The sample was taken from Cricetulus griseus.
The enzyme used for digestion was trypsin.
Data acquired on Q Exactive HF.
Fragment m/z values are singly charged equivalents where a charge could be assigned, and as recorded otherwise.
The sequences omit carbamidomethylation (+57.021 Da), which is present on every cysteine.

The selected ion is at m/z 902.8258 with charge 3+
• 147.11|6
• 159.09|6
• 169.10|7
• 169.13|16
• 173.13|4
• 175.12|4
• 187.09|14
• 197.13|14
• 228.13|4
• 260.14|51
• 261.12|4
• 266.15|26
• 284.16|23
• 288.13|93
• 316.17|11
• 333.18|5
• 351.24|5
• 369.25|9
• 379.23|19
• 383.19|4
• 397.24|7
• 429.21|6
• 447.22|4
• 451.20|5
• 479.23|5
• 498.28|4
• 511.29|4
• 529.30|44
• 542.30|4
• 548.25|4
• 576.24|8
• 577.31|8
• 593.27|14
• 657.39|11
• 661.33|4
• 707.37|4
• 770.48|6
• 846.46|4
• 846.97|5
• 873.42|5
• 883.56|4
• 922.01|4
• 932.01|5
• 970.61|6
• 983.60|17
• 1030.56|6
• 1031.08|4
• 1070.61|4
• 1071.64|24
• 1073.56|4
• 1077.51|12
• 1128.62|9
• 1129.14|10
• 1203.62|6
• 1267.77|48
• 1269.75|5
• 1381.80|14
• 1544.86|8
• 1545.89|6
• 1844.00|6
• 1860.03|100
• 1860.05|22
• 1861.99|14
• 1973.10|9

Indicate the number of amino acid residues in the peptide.
24 residues in total.

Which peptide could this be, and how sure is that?
TWYPVSIPAFYNPVTSLLKPVGEK - very strong, 99%

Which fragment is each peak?
147.11 [y1], 159.09 [Imm-W], 169.10 [internal PA], 169.13 [internal PV-CO], 197.13 [internal PV], 260.14 [a2], 261.12 [internal YP], 266.15 [internal PVS-H2O], 284.16 [internal PVS], 288.13 [b2], 316.17 [internal PAF], 333.18 [y3], 383.19 [internal PVGE], 397.24 [internal PVSI], 447.22 [internal YPVS], 451.20 [b3], 479.23 [internal PAFY], 511.29 [y5-H2O], 529.30 [y5], 548.25 [b4], 593.27 [internal PAFYN], 657.39 [y6], 770.48 [y7], 846.46 [y15 2+], 846.97 [y15 2+ 13C], 883.56 [y8], 922.01 [y17-NH3 2+], 1030.56 [y19 2+], 1071.64 [y10], 1128.62 [y21 2+], 1267.77 [y12], 1381.80 [y13], 1544.86 [y14], 1860.03 [y17], 1973.10 [y18]

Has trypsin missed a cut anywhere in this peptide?
No missed sites.

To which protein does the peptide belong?
BMS1, ribosome biogenesis factor (Bms1, G3HKS8), residues 1096 to 1119.